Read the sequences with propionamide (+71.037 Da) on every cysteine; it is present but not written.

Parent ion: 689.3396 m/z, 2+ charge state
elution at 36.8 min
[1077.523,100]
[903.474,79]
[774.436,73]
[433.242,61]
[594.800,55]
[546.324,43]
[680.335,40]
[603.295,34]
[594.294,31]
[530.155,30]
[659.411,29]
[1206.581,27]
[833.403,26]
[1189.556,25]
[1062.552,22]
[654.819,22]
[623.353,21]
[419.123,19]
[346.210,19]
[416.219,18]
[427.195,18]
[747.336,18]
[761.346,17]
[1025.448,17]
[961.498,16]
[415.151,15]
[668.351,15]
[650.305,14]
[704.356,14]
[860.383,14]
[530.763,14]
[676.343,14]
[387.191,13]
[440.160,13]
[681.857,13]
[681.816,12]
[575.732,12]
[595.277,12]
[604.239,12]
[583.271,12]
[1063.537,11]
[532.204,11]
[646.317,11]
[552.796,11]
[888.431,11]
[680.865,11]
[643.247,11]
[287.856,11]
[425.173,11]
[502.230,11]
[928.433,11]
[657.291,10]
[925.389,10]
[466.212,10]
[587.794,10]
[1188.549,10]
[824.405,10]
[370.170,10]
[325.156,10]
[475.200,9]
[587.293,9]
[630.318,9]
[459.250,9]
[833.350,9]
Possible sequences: {"ATQCEDLLSQAK": "99%"}
Modifications: only the fixed ones
Matched intensity: 46%
Bond coverage: 8 of 11
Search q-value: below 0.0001
Source protein: Arf-GAP with SH3 domain, ANK repeat and PH domain-containing protein 1 (ASAP1, Q9ULH1)
Position in protein: 682-693
Fragment assignments: [(346.210, "y3"), (416.219, "y4-NH3"), (419.123, "internal CED"), (433.242, "y4"), (475.200, "b4"), (530.763, "y9-NH3++"), (532.204, "internal CEDL"), (546.324, "y5"), (594.294, "y10-H2O++"), (603.295, "y10++"), (604.239, "b5"), (659.411, "y6"), (680.335, "prec-H2O++"), (774.436, "y7"), (903.474, "y8"), (1077.523, "y9"), (1188.549, "y10-NH3")]

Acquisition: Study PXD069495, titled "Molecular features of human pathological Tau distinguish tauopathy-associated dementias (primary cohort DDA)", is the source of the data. organism=Homo sapiens. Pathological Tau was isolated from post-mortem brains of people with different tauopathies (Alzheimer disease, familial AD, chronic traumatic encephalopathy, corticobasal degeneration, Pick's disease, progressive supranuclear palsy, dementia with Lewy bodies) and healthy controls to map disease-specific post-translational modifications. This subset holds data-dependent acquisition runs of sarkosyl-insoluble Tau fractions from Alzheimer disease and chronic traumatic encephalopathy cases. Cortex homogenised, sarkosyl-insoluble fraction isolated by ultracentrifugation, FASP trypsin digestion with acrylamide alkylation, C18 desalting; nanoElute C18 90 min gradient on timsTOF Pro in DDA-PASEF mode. Recorded for this sample: material: cerebral cortex; clinical group: Alzheimer disease; extract: sarkosyl-insoluble fraction. The protease here was trypsin. Instrument: timsTOF Pro.